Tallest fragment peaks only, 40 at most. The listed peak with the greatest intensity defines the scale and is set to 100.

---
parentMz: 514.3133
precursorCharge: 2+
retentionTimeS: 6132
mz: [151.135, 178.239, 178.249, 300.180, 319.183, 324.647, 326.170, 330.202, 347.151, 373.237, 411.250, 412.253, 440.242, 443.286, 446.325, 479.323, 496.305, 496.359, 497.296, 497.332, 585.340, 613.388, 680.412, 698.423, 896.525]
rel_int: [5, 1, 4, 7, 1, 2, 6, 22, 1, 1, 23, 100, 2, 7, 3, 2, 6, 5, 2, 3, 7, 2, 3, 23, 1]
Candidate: ALTWLIPTL
ID confidence: 0.90
Mods: none
Elemental formula: C51H82N10O12
Intensity explained: 27%
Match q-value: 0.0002
Protein: GATA zinc finger domain-containing protein 1 (GATAD1, Q8WUU5)
Measured neutral mass: 1026.612 Da
Order not fixed by the main ion series: A1-L5, P7-T8
Ion assignments: [(330.202, "y(3)"), (443.286, "y(4)"), (585.340, "b(5)"), (680.412, "b(6)-H2O"), (698.423, "b(6)"), (896.525, "b(8)")]

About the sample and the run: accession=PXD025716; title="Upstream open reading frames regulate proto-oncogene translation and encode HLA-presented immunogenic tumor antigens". The sample material stems from Homo sapiens. Sample details: material: CD34-enriched hematopoietic progenitor cells from mobilized blood; clinical group: benign (no hematological malignancy); extract: HLA class I peptides (W6/32 immunoaffinity); method: nano-LC-MS/MS, Orbitrap Fusion Lumos, CID, positive. No protease was added before measurement. Fragmentation method: CID.